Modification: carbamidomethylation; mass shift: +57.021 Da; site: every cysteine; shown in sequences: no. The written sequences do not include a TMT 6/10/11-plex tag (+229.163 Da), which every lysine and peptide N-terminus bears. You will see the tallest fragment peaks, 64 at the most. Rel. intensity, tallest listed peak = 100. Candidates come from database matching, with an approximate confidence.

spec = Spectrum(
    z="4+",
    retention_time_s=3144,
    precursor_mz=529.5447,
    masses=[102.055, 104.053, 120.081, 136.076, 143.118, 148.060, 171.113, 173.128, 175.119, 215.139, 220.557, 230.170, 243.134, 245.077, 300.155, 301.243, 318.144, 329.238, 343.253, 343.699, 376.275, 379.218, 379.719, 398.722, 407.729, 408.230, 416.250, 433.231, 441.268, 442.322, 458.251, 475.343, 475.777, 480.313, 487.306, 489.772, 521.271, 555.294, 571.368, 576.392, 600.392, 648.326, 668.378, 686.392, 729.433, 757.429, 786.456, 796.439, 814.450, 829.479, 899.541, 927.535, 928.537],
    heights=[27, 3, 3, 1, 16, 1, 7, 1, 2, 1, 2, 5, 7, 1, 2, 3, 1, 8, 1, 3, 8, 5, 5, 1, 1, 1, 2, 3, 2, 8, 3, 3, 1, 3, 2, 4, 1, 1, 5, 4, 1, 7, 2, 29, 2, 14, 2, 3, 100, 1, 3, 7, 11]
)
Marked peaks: 376.275 [y1+ +K], 475.343 [y2+ +V], 576.392 [y3+ +T], 343.253 [b1+ +L], 480.313 [b2+ +H], 433.231 [b5++ +PCQ], 489.772 [b6++ +L], 555.294 [b7++ +M], 648.326 [b9++ +AD], 104.053 [imm. M], 230.170 [intact tag]
Plausible peptides:
1. LHPCQLMADLMTVK 0.90
Mods: only the fixed ones | Formula: C87[13C]8H161N21[15N]2O24S3 | Calculated monoisotopic mass: 2114.1456 Da | Mass error: +1.9 ppm | Intensity explained: 12% | Bonds covered: 9 of 13 | Source protein: Ornithine carbamoyltransferase (argF, A0ABX6NEA0) | Taxon: Oceanidesulfovibrio marinus | Measured neutral mass: 2114.150 Da

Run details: In terms of species, the sample is from Oceanidesulfovibrio marinus. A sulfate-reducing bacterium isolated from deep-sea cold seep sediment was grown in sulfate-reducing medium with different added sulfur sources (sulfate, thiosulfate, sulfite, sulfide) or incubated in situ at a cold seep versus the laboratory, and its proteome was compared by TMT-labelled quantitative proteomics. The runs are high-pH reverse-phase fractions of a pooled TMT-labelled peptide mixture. The sample: run type: fraction series; strain: CS1; material: cells. Enzymatic digestion was performed using trypsin. For these measurements the instrument was Q Exactive Plus and fragmentation was done by HCD.